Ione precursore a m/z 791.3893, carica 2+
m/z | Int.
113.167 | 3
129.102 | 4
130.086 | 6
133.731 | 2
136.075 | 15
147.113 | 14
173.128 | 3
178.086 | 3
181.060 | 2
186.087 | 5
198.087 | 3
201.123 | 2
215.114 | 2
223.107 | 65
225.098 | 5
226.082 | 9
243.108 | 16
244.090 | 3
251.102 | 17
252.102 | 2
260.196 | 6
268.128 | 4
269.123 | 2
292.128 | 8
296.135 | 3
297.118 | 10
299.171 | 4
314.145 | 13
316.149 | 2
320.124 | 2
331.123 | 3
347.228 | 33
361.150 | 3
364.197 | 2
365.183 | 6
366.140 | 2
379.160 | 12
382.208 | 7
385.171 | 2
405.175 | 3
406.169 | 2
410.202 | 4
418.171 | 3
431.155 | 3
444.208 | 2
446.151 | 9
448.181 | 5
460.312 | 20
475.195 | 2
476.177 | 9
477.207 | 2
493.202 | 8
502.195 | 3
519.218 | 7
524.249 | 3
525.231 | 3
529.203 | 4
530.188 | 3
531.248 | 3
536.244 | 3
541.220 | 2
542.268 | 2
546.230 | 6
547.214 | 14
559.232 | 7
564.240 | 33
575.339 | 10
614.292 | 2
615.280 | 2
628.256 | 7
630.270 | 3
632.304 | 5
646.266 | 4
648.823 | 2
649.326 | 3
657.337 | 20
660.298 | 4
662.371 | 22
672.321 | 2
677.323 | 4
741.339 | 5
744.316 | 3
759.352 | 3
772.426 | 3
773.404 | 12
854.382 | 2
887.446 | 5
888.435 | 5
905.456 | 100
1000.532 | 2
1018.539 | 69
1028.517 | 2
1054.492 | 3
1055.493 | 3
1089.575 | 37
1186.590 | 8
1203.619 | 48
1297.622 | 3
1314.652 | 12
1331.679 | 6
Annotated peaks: y1 (147.113), y2 (260.196), y3 (347.228), y4 (460.312), y5 (575.339), y6 (662.371), y8 (905.456), y9 (1018.539), y10 (1089.575), y11 (1203.619), y12 (1331.679), b2 (251.102), b3 (379.160), b4 (493.202), b5 (564.240), b6 (677.323), y1-18 (129.102), y1-17 (130.086), y7-18 (772.426), y7-17 (773.404), y8-18 (887.446), y8-17 (888.435), y9-18 (1000.532), y11-17 (1186.590), y12-17 (1314.652), y12-18^2 (657.337), b3-18 (361.150), b4-18 (475.195), b4-17 (476.177), b5-18 (546.230), b5-17 (547.214), b6-17 (660.298), a2 (223.107), a5 (536.244), a6 (649.326), internal IS-28 (173.128), internal NA (186.087), internal IS (201.123), internal QN-28 (215.114), internal QN (243.108), internal DQ (244.090), internal YQ (292.128), internal NAI (299.171), internal QNA (314.145), internal SDI (316.149), internal DQS (331.123), internal YQN (406.169), internal IDQS (444.208), internal DQSD (446.151), internal YQNA (477.207), immonium Y (136.075)
Potential peptides:
- SYQNAIDQSDISIK: high, 99%
PTMs: none; Theoretical neutral mass: 1580.7682 Da; Cleavages seen: 11 of 13; Protein: Outer membrane efflux protein (PBR_0522, D8DYZ4); Taxon: Segatella baroniae

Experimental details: Taxon: Segatella baroniae B14. Sample details: strain: B14; material: cells; medium: M2-B. Protease used: trypsin. The instrument was Q Exactive HF, and the fragmentation method was HCD.